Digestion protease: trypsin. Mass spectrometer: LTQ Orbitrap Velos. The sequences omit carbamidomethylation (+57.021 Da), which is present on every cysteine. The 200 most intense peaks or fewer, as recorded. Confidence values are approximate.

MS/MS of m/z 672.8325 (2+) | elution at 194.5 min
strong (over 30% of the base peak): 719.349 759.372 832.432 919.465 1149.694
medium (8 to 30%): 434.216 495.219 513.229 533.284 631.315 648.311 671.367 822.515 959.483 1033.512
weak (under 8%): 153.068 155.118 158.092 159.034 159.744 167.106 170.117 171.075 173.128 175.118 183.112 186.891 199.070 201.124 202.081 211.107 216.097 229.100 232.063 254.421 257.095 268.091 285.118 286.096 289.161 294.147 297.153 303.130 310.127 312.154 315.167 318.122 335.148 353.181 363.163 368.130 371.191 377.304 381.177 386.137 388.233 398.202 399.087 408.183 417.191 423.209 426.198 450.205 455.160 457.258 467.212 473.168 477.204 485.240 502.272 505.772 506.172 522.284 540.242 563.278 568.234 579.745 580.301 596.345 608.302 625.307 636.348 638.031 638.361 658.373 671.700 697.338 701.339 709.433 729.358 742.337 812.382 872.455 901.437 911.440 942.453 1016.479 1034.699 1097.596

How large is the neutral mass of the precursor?
1343.650 Da, found by subtracting 1.00728 from the m/z and multiplying the difference by 2.

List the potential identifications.
[-17.0265]-QVTNSIADVVCR (prob. 0.99)

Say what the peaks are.
158.092 (y1-NH3), 173.128 (int VT-CO), 175.118 (y1), 183.112 (a2), 201.124 (int VT), 202.081 (int NS), 211.107 (b2), 216.097 (int TN), 285.118 (int TNS-H2O), 294.147 (b3-H2O), 297.153 (int VTN-H2O), 303.130 (int TNS), 312.154 (b3), 315.167 (int VTN), 318.122 (y2-NH3), 335.148 (y2), 398.202 (a4), 408.183 (b4-H2O), 417.191 (y3-NH3), 426.198 (b4), 434.216 (y3), 495.219 (b5-H2O), 513.229 (b5), 533.284 (y4), 608.302 (b6-H2O), 648.311 (y5), 701.339 (y6-H2O), 719.349 (y6), 812.382 (b8), 832.432 (y7), 911.440 (b9), 919.465 (y8), 1016.479 (y9-NH3), 1033.512 (y9)

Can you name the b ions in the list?
b2, b3, b4, b5, b8 and b9.

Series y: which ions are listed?
y1, y2, y3, y4, y5, y6, y7, y8 and y9.